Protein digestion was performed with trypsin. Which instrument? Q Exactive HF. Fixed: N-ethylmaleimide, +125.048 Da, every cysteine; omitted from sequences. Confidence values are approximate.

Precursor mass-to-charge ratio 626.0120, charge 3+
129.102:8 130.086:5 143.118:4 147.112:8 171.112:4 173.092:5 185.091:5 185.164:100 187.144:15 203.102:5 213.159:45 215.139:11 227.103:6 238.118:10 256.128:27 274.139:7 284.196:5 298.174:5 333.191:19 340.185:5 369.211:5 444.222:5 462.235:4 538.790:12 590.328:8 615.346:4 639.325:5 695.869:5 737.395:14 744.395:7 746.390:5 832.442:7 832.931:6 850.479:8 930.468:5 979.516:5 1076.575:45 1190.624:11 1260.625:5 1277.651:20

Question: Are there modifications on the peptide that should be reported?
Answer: No, none to report.

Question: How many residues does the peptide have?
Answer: Length: 16 residues.

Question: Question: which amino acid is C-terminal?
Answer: Lysine, K.

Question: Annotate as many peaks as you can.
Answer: 129.102 is y1-H2O, 130.086 is y1-NH3, 143.118 is int VA-CO, 147.112 is y1, 171.112 is int VA, 173.092 is int AT, 185.091 is int TT-H2O, 185.164 is a2, 187.144 is int TL-CO, 203.102 is int TT, 213.159 is b2, 215.139 is int TL, 227.103 is int PE, 256.128 is int ATT-H2O, 274.139 is int ATT, 284.196 is b3, 333.191 is y2, 340.185 is int PEL, 444.222 is y3-H2O, 462.235 is y3, 538.790 is y8²⁺, 590.328 is y4, 615.346 is int PELFK, 639.325 is y10²⁺, 695.869 is y11²⁺, 737.395 is y5, 744.395 is int PELFKE, 746.390 is y12²⁺, 832.442 is y14²⁺, 850.479 is y6, 979.516 is y7, 1076.575 is y8, 1190.624 is y9, 1260.625 is y10-NH3, 1277.651 is y10

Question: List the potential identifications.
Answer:
* IVATTLSNPELFKEWK (prob. 0.99)

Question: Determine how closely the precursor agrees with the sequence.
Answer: The calculated m/z is 626.0120, so the error is 0.0 ppm.